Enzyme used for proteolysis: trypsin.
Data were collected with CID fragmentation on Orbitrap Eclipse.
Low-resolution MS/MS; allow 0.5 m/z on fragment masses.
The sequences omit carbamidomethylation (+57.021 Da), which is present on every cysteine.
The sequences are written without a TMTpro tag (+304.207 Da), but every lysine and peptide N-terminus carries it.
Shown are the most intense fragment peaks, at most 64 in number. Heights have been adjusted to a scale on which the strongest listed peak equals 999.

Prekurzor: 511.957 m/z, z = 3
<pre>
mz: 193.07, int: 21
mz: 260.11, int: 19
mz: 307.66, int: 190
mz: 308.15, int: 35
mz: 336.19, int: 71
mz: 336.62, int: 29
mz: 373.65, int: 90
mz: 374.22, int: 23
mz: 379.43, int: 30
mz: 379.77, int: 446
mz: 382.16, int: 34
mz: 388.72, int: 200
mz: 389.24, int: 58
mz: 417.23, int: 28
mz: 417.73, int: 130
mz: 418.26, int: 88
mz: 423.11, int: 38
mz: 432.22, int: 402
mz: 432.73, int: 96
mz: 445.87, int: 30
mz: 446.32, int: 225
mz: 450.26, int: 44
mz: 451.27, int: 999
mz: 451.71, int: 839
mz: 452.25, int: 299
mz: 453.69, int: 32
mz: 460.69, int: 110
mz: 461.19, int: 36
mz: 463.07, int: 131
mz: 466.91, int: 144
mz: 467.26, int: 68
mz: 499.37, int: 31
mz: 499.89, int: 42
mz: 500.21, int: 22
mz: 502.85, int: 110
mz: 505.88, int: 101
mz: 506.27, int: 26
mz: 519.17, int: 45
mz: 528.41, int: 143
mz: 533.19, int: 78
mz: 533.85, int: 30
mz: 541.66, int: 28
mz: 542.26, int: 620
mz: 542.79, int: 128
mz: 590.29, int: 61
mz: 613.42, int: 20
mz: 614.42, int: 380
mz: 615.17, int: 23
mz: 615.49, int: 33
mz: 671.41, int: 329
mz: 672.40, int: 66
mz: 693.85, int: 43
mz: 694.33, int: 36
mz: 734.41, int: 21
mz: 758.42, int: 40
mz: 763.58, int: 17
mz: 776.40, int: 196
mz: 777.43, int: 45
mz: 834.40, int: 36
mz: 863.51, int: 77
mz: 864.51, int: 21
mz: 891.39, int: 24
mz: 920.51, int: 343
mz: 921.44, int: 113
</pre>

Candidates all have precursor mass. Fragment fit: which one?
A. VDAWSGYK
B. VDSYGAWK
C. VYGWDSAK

A = VDAWSGYK.

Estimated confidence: firm, 99%
Matched peaks:
* 307.66 = y2++
* 336.19 = y3++
* 379.77 = y4++
* 388.72 = b4++
* 432.22 = b5++
* 451.27 = y1
* 451.71 = b6-H2O++
* 460.69 = b6++
* 505.88 = precursor-H2O+++
* 542.26 = b7++
* 590.29 = b3
* 614.42 = y2
* 671.41 = y3
* 672.40 = y3 M+1
* 776.40 = b4
* 777.43 = b4 M+1
* 863.51 = b5
* 864.51 = b5 M+1
* 920.51 = b6
* 921.44 = b6 M+1